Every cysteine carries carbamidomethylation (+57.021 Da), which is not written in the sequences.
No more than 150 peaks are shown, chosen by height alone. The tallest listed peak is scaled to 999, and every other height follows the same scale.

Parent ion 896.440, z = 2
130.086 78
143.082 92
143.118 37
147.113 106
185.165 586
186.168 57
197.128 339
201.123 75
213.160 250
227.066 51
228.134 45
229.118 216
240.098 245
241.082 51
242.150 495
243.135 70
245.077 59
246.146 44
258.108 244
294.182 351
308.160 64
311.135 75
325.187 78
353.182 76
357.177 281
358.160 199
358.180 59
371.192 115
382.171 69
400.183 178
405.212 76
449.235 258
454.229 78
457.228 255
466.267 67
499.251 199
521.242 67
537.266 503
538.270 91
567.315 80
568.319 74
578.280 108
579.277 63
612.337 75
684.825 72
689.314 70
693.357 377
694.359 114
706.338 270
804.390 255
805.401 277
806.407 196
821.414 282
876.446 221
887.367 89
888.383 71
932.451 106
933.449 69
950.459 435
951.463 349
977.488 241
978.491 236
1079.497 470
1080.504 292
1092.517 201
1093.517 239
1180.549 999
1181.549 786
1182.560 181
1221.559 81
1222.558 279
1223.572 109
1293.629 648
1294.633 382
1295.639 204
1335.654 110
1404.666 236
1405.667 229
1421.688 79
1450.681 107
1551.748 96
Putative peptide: AAVEQLTEEQK[+27.9949]NEFK
Estimated probability: 0.90
Also possible: none found
Mods: formylation on K11
Calculated monoisotopic mass: 1790.8687 Da
Explained intensity: 63%
Bond coverage: 12 of 14
Protein: Troponin C, slow skeletal and cardiac muscles (Tnnc1, P19123)
Protein positions: 7-21
Species: Mus musculus
Neutral mass: 1790.865 Da
Identified fragments:
1180.549 → y9
1181.549 → y9 13C
1293.629 → y10
537.266 → y4
242.150 → b3
1079.497 → y8
950.459 → y7
1294.633 → y10 13C
693.357 → y5
294.182 → y2
951.463 → y7 13C
1080.504 → y8 13C
821.414 → y6
357.177 → int VEQ
804.390 → y6-NH3
240.098 → int EQ-H2O
258.108 → int EQ
1404.666 → y11-NH3
1405.667 → y11-NH3 13C
229.118 → int VE
1295.639 → y10 13C2
499.251 → b5
1182.560 → y9 13C2
400.183 → int K[+27.9949]NE
371.192 → b4
694.359 → y5 13C
147.113 → y1
932.451 → y7-H2O
143.082 → b2
538.270 → y4 13C
1421.688 → y11
130.086 → y1-NH3
353.182 → b4-H2O
405.212 → y3-H2O
612.337 → b6
201.123 → int VE-CO
382.171 → int K[+27.9949]NE-H2O
933.449 → y7-H2O 13C
358.180 → int VEQ 13C

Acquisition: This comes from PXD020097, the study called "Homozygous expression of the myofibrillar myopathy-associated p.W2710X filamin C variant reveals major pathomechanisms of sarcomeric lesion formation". Sample from Mus musculus. Recorded for this sample: material: soleus muscle fiber sarcoplasm, laser-microdissected; extract: tryptic digest. Proteolysis: trypsin. Spectrometer: Q Exactive.